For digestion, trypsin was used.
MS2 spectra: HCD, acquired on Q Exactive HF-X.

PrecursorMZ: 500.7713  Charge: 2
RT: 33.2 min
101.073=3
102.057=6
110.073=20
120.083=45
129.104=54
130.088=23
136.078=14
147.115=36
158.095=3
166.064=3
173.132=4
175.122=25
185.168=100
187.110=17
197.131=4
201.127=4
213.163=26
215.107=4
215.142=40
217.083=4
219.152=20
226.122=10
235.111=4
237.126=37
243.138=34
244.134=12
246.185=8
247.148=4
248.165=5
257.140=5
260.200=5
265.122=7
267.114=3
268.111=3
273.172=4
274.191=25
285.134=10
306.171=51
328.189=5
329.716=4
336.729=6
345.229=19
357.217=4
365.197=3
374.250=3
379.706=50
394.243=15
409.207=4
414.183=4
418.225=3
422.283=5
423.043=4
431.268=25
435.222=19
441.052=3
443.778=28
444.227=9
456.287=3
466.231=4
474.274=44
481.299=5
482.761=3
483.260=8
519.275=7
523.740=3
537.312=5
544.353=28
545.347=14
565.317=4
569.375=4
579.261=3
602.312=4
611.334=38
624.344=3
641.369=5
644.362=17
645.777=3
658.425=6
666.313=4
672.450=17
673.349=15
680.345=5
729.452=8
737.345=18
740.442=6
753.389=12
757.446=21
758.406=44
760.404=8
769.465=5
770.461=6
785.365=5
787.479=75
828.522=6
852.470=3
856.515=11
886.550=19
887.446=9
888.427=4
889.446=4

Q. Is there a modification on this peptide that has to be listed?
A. No.

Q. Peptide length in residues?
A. Length: 8 residues.

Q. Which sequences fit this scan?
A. LEFHEAVR
P(correct): 0.99
Other candidates: none

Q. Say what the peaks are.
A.
175.122: y1 +R
274.191: y2 +V
345.229: y3 +A
474.274: y4 +E
611.334: y5 +H
306.171: y5(2+)
758.406: y6 +F
379.706: y6(2+)
887.446: y7 +E
444.227: y7(2+)
243.138: b2 +LE
158.095: y1-17
435.222: y7-18(2+)
215.142: a2
414.183: internal EFH
102.057: imm. E
110.073: imm. H
120.083: imm. F
Probable co-eluting peptide: IVDKIGNLK/2 at m/z 500.32, with y1 147.115, b2 213.163, y2 260.200, b3 328.189, y4 431.268, b4 456.287, y5 544.353, b5 569.375, y6 672.450, b7 740.442, y7 787.479, y8 886.550